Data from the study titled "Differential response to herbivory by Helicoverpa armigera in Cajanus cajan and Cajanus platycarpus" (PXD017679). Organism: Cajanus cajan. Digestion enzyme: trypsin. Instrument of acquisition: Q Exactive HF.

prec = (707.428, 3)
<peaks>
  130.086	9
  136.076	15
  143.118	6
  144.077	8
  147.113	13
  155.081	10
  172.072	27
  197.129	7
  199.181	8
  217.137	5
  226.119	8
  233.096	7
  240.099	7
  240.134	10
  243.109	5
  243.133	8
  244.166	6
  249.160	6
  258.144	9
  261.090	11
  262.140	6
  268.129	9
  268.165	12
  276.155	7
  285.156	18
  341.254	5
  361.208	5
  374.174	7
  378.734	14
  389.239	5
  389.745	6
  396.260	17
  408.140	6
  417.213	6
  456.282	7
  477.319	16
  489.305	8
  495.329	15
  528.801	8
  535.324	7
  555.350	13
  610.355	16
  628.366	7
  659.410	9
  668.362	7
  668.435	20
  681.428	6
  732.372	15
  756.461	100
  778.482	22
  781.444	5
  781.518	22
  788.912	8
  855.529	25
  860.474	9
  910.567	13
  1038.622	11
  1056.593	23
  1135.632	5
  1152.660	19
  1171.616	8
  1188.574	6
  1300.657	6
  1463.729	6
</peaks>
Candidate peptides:
* KIVDVLLEQNIVPGIKVDK, probability 99%
Mods: none; Formula: C97H170N24O28; Calculated mass: 2119.2616 Da; Bond coverage: 15 of 18; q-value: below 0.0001; Protein: Fructose-bisphosphate aldolase (KK1_021898, A0A151TMM9); Species: Cajanus cajan; Order not shown by the fragments: K1-V3, G14-I15
Interpreted peaks: 147.11 -> y1, 262.14 -> y2, 361.21 -> y3, 489.31 -> y4, 659.41 -> y6, 756.46 -> y7, 378.73 -> y7++, 855.53 -> y8, 341.25 -> b3, 456.28 -> b4, 555.35 -> b5, 668.44 -> b6, 781.52 -> b7, 910.57 -> b8, 1038.62 -> b9, 1152.66 -> b10, 130.09 -> y1-NH3, 1135.63 -> b10-NH3, 155.08 -> int. PG, 197.13 -> int. VP, 243.11 -> int. QN, 243.13 -> int. LE, 268.17 -> int. PGI, 396.26 -> int. PGIK, 495.33 -> int. PGIKV, 610.36 -> int. PGIKVD